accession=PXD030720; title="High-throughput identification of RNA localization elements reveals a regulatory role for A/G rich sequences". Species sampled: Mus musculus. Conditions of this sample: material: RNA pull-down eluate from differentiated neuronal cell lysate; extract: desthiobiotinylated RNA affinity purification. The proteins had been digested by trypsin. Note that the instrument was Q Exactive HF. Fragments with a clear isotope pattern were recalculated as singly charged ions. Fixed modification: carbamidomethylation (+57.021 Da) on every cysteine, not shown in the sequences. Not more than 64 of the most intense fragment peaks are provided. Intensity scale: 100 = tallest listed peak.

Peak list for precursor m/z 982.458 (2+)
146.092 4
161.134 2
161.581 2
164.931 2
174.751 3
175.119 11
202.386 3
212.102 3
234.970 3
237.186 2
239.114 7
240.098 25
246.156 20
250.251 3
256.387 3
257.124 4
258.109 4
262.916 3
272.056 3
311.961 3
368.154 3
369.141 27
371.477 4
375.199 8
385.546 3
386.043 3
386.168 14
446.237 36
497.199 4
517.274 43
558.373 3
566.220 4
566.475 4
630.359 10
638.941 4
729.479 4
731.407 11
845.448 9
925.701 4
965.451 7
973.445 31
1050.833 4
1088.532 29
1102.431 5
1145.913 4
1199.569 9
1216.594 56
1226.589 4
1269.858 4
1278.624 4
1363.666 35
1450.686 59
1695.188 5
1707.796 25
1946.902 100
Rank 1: QQEQSFQDQNTLAAEAR
ID confidence: very high, 99%
Molecular formula: C80H126N26O32
Bond coverage: 14 of 16
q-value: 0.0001
Protein: tRNA-splicing endonuclease subunit Sen34 (Tsen34, Q8BMZ5)
Location: 89-105
Protein's organism: Mus musculus
Observed mass: 1962.901 Da
Residues the ladder does not order: D8-Q9
Matched peaks: 1450.69 = y13, 1216.59 = y11, 517.27 = y5, 446.24 = y4, 1363.67 = y12, 973.45 = p-H2O++, 1088.53 = y10, 369.14 = b3-NH3, 1707.80 = y15, 240.10 = b2-NH3, 246.16 = y2, 386.17 = b3, 731.41 = y7, 175.12 = y1, 630.36 = y6, 1199.57 = y11-NH3, 845.45 = y8, 375.20 = y3, 239.11 = b2-H2O, 257.12 = b2, 497.20 = b4-NH3, 258.11 = internal QE, 368.15 = b3-H2O